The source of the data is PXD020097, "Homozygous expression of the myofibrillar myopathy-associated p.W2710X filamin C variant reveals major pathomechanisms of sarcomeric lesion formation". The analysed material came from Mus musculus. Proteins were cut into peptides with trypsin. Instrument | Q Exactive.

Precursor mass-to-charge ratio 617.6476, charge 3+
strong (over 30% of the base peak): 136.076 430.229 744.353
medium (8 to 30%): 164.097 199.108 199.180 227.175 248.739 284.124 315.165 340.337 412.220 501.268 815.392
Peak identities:
430.229 y4
501.268 y5 +A
744.353 y8 +GAD
815.392 y9 +A
227.175 b2 +LL
315.165 y3-H2O
412.220 y4-H2O
199.180 a2
284.124 int. DAP
136.076 immonium Y
Ranked matches:
1. LLSNLFANYAGADAPADK	high
Modified residues: none
Monoisotopic mass: 1849.9210 Da
Intensity explained: 90%
Bonds covered: 5 of 17
Source protein: Myosin-7 (Myh7, Q91Z83)
Residues the ladder does not order: S3-Y9, G11-D13, P15-K18